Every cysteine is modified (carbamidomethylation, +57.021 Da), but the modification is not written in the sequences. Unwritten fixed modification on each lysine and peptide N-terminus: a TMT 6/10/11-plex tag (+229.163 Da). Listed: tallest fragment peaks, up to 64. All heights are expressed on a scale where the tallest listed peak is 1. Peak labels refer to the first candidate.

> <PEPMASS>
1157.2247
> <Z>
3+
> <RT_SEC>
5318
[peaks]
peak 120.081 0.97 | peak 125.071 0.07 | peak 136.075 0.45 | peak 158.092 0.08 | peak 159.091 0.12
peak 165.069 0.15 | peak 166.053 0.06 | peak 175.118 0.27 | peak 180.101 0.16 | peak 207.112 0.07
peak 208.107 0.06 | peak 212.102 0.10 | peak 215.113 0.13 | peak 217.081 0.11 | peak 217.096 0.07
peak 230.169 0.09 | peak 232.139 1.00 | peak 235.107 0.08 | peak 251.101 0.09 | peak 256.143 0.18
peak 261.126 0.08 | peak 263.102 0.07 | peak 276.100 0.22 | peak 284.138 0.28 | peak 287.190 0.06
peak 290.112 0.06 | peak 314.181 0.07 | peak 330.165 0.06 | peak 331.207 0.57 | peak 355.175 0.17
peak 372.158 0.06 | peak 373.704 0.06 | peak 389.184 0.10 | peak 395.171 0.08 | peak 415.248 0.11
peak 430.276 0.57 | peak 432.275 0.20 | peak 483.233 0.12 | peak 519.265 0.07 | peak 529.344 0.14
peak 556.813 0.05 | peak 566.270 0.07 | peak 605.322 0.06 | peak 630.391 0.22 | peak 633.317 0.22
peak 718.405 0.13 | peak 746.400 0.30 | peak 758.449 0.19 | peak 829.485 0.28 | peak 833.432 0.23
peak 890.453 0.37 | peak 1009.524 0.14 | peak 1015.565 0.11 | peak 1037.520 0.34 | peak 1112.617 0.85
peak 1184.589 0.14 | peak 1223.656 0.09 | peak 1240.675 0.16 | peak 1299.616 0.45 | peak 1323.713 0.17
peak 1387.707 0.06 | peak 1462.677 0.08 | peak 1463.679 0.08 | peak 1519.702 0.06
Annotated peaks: 175.12 = y1, 232.14 = y2, 331.21 = y3, 430.28 = y4, 529.34 = y5, 630.39 = y6, 758.45 = y7, 829.49 = y8, 1015.57 = y9, 1112.62 = y10, 556.81 = y10++, 1240.68 = y11, 1387.71 = y12, 287.19 = b1, 415.25 = b2, 633.32 = b3, 746.40 = b4, 833.43 = b5, 890.45 = b6, 1037.52 = b7, 1184.59 = b8, 1299.62 = b9, 1462.68 = b10, 1519.70 = b11, 158.09 = y1-NH3, 215.11 = y2-NH3, 314.18 = y3-NH3, 1223.66 = y11-NH3, 1323.71 = y12-CH4SO, 605.32 = a3, 718.41 = a4, 1009.52 = a7, 207.11 = int SF-CO, 217.08 = int SE, 217.10 = int SF-H2O, 235.11 = int SF, 256.14 = int PW-CO, 261.13 = int IM[Oxidation], 263.10 = int FD, 276.10 = int M[Oxidation]Q, 284.14 = int PW, 330.17 = int SEI, 355.18 = int PWA, 389.18 = int IM[Oxidation]Q, 483.23 = int QPWA, 120.08 = Imm-F, 136.08 = Imm-Y, 159.09 = Imm-W, 230.17 = cleaved tag, 1463.68 = b10 13C
Suggested sequence: GQW[Dioxidation]LSGFFDYGSFSEIM[Oxidation]QPWAQTVVVGR, good, 90%
Modified residues: dioxidation on W3 and oxidation on M17
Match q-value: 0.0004
Protein match: Acetyl-CoA carboxylase 1 (Acaca, Q5SWU9)
Organism: Mus musculus
Precursor neutral mass: 3468.652 Da

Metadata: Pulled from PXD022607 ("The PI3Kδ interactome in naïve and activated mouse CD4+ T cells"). The specimen is from Mus musculus. Experimental condition: material: CD4+ T cell blasts; extract: streptavidin affinity purification; mixed: p110δ-AviTag vs control pull-down, unstimulated vs TCR-stimulated. The proteins had been digested by trypsin. How were the spectra acquired? On Q Exactive Plus, using HCD.